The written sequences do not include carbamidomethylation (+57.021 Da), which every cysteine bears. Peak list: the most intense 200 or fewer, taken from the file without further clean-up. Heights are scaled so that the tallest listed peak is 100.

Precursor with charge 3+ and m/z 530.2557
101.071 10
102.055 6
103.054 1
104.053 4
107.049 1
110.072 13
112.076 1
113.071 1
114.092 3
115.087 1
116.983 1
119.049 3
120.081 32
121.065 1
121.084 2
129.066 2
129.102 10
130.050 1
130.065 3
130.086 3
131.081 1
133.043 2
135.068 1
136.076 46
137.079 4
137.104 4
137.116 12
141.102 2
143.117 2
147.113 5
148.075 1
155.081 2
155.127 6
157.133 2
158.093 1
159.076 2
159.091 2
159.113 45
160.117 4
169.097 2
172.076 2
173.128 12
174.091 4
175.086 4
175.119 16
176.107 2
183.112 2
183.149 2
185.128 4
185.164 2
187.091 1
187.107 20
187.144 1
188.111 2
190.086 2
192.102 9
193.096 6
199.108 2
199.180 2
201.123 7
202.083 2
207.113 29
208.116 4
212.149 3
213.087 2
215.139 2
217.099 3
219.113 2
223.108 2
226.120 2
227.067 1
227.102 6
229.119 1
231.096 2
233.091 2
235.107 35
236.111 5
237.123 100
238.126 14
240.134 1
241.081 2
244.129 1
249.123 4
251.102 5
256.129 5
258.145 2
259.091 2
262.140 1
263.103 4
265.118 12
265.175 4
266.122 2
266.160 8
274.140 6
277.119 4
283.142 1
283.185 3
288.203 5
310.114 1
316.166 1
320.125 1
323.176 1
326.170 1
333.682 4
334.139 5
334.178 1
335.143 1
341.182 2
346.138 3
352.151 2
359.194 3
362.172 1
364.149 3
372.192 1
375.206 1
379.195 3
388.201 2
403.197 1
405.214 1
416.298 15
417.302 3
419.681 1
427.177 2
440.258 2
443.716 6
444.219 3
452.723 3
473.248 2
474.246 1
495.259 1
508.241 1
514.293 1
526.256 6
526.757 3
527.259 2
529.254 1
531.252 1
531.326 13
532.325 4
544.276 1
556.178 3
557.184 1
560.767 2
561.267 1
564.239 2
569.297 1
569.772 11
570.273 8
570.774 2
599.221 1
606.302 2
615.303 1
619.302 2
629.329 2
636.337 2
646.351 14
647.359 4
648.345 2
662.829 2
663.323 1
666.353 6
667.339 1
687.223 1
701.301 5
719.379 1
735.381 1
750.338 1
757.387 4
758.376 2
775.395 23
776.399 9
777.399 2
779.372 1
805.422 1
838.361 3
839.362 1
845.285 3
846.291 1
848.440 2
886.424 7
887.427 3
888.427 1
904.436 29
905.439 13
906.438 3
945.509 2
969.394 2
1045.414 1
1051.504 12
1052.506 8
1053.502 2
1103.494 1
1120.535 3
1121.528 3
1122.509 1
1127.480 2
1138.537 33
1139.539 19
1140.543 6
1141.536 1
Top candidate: TYSVSFEEDDKIR (confidence 99%)
Elemental formula: C69H105N17O26; Matched intensity: 70%; From protein: Transmembrane 9 superfamily member 2 (TM9SF2, Q99805); Protein's organism: Homo sapiens; Order not fixed by the main ion series: T1-Y2
Marked peaks: 102.055: E immonium; 120.081: F immonium; 121.084: F immonium M+1; 136.076: Y immonium; 137.079: Y immonium M+1; 158.093: y1-17; 159.113: internal SV-28; 160.117: internal SV-28 M+1; 169.097: internal SV-18; 175.119: y1; 187.107: internal SV; 188.111: internal SV M+1; 207.113: internal SF-28; 208.116: internal SF-28 M+1; 217.099: internal SF-18; 223.108: internal YS-28; 231.096: internal EE-28; 233.091: internal YS-18; 235.107: internal SF; 236.111: internal SF M+1; 237.123: a2; 238.126: a2 M+1; 241.081: internal EE-18; 244.129: internal DK; 249.123: internal FE-28; 251.102: internal YS; 256.129: internal SVS-18; 259.091: internal EE; 265.118: b2; 266.122: b2 M+1; 274.140: internal SVS; 277.119: internal FE; 288.203: y2; 316.166: internal VSF-18; 334.139: b3-18; 334.178: internal VSF; 335.143: b3-18 M+1; 346.138: internal SFE-18; 352.151: b3; 364.149: internal SFE; 379.195: y6-18^2; 388.201: y6^2; 416.298: y3; 417.302: y3 M+1; 443.716: y7-18^2; 444.219: y7-18^2 M+1; 452.723: y7^2; 514.293: y4-17; 526.256: y8^2; 526.757: y8^2 M+1; 527.259: y8^2 M+2; 560.767: y9-18^2; 561.267: y9-18^2 M+1; 569.772: y9^2; 570.273: y9^2 M+1; 570.774: y9^2 M+2; 619.302: y10^2; 629.329: y5-17; 646.351: y5; 647.359: y5 M+1; 662.829: y11^2; 757.387: y6-18; 775.395: y6; 776.399: y6 M+1; 777.399: y6 M+2; 886.424: y7-18; 887.427: y7-18 M+1; 888.427: y7-18 M+2; 904.436: y7; 905.439: y7 M+1; 906.438: y7 M+2; 1051.504: y8; 1052.506: y8 M+1; 1053.502: y8 M+2; 1120.535: y9-18; 1138.537: y9; 1139.539: y9 M+1; 1140.543: y9 M+2; 1141.536: y9 M+3

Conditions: The sample originates from Homo sapiens. Sample conditions: material: breast tumour tissue (FFPE) spiked with super-SILAC mix. The data were collected using HCD fragmentation.